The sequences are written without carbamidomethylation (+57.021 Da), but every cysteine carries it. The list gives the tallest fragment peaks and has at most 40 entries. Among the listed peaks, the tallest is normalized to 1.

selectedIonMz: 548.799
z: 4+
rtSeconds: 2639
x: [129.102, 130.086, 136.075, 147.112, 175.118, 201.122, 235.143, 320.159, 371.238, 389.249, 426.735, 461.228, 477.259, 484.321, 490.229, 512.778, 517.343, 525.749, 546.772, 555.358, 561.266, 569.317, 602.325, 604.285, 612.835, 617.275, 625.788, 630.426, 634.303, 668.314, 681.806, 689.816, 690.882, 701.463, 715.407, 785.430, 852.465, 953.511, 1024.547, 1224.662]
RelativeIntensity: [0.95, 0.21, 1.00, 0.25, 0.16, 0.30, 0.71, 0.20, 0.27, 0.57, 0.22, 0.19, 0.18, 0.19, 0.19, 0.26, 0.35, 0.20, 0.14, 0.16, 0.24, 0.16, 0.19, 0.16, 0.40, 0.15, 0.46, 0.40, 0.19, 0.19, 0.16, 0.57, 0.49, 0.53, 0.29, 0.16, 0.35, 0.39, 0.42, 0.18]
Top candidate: [Carbamyl]-DLQHRLDEAEQLALKGGKK [about even]; or [Carbamyl]-DLQHRLDEAEQIALKGGKK [about even]
Precursor neutral mass: 2191.167 Da
Peak labels (top candidate):
147.112  y1
389.249  y4
517.343  y5
630.426  y6
701.463  y7
461.228  b7²⁺
525.749  b8²⁺
561.266  b9²⁺
625.788  b10²⁺
689.816  b11²⁺
129.102  y1-H2O
130.086  y1-NH3
371.238  y4-H2O
617.275  b10-NH3²⁺

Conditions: The biological source of the sample is Homo sapiens. Recorded for this sample: clinical group: histologically normal; time: fetal; material: heart; extract: basic reversed-phase peptide fractionation; method: basic reversed-phase fractionation, LTQ Orbitrap Elite; fraction: 19. The digest was prepared with trypsin. The fragmentation method was HCD.